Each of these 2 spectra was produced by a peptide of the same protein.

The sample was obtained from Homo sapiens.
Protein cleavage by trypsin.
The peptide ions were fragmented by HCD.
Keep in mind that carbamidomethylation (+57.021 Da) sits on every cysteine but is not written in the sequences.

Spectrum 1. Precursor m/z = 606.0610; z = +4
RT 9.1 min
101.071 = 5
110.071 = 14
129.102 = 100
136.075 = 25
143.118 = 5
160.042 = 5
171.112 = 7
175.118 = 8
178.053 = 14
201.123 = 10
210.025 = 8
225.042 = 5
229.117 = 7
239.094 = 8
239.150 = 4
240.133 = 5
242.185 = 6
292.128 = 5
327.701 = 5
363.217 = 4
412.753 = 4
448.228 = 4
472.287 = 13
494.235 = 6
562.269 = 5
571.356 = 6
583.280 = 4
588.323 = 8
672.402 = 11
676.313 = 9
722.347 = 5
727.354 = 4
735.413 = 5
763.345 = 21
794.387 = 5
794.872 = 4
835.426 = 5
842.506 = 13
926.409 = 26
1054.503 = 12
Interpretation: LKVEQHVELYQKYSNNSWR (prob. 99%)
Fragment annotation:
mz,ion
175.12,y1+ +R
448.23,y3+ +SW
562.27,y4+ +N
676.31,y5+ +N
763.35,y6+ +S
926.41,y7+ +Y
1054.50,y8+ +K
727.35,y17+++
242.19,b2+ +LK
735.41,b6+
494.24,VEQH internal
101.07,immonium Q
110.07,immonium H
136.08,immonium Y

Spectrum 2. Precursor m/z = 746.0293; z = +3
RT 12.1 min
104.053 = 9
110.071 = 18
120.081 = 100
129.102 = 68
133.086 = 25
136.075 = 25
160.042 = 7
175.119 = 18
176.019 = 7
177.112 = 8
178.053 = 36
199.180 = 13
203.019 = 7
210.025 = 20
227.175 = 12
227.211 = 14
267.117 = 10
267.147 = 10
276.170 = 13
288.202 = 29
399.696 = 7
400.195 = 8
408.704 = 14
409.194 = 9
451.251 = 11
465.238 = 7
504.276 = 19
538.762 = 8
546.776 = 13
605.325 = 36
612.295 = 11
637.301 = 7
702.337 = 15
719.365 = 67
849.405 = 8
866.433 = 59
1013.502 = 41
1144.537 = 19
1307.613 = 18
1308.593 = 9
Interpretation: FKQSTHSIYMFFNTSELR (prob. 98%)
Fragment annotation:
mz,ion
175.12,y1+ +R
288.20,y2+ +L
504.28,y4+ +SE
605.33,y5+ +T
719.37,y6+ +N
866.43,y7+ +F
1013.50,y8+ +F
1144.54,y9+ +M
1307.61,y10+ +Y
276.17,b2+ +FK
408.70,b7++
546.78,b9++ +IY
612.30,b10++ +M
702.34,y6-NH3+
849.41,y7-NH3+
399.70,b7-H2O++
104.05,immonium M
110.07,immonium H
120.08,immonium F
136.08,immonium Y

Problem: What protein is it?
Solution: Transforming growth factor beta-1 proprotein (TGFB1, P01137).

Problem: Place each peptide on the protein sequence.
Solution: FKQSTHSIYMFFNTSELR (124-141), LKVEQHVELYQKYSNNSWR (162-180).

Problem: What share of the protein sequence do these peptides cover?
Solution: They cover 37 of 390 residues (9%).